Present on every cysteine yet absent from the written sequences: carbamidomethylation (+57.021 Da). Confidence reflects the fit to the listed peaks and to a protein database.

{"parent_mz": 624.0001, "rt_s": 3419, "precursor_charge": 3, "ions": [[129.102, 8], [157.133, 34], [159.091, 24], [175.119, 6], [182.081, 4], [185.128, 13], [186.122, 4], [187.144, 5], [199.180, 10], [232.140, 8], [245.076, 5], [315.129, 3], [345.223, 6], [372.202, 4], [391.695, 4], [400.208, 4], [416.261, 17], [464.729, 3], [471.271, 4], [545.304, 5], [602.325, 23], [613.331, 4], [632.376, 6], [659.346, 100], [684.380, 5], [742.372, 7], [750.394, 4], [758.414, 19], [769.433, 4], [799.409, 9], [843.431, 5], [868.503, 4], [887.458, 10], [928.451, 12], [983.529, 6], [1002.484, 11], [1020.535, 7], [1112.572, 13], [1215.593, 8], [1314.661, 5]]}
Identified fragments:
175.119  y1+ +R
232.140  y2+ +G
345.223  y3+ +L
416.261  y4+ +A
545.304  y5+ +E
602.325  y6+ +G
659.346  y7+ +G
758.414  y8+ +V
887.458  y9+ +E
1002.484  y10+ +D
1215.593  y12+ +NV
1314.661  y13+ +V
750.394  y15++ +GK
843.431  y16++ +W
185.128  b2+ +AL
769.433  b7+
868.503  b8+ +V
983.529  b9+ +D
1112.572  b10+ +E
157.133  a2+
186.122  GK internal
245.076  DE internal
315.129  GGEA internal
372.202  WGK internal
471.271  WGKV internal
159.091  immonium W
First choice: ALWGKVNVDEVGGEALGR, 0.99
Mods: none | Chemical formula: C82H132N24O26 | Calculated monoisotopic mass: 1868.9745 Da | Bond coverage: 15 of 17 | Species: Homo sapiens | Measured neutral mass: 1868.978 Da | Specificity: one end was not made by the enzyme | Residues whose order the peaks leave open: A1-L2, G4-K5

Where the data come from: The material is from Homo sapiens. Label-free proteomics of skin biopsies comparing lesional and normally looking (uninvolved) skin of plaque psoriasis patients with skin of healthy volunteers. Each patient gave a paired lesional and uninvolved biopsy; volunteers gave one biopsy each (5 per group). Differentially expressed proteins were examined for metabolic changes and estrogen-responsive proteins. Recorded for this sample: material: healthy skin; clinical group: healthy volunteer. The digesting enzyme was trypsin. The measurements used Q Exactive as the mass spectrometer and HCD for fragmentation.